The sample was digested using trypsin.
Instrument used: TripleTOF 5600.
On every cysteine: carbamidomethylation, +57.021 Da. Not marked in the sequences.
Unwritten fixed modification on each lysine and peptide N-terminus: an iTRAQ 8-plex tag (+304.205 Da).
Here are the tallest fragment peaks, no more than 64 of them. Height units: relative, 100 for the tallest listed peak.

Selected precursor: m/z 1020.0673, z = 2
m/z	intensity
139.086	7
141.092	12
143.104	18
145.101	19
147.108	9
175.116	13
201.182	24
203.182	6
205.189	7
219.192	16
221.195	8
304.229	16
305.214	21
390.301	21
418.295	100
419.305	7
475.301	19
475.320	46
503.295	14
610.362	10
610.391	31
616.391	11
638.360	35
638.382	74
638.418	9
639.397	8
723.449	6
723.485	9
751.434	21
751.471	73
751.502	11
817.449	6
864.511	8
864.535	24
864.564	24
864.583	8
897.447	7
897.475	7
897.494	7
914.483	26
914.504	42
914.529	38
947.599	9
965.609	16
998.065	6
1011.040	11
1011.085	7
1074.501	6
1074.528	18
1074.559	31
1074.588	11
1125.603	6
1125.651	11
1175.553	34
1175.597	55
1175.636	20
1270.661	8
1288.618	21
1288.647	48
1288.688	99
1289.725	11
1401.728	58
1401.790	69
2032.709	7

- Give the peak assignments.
  175.116 → y1 +R
503.295 → y5
817.449 → y8 +SNL
914.504 → y9 +P
1074.528 → y10 +C
1175.597 → y11 +T
1288.688 → y12 +L
1401.728 → y13 +I
418.295 → b1 +L
475.320 → b2 +G
638.382 → b3 +Y
751.471 → b4 +I
864.564 → b5 +L
965.609 → b6 +T
897.475 → y9-NH3
1270.661 → y12-H2O
947.599 → b6-H2O
390.301 → a1
610.391 → a3
305.214 → cleaved tag

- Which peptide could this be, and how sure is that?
  LGYILTCPSNLGTGLR, firm

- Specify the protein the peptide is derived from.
  Creatine kinase U-type, mitochondrial (CKMT1B, A0ABI8ACP1), residues 432 to 447 (other genes whose proteins hold it: 2).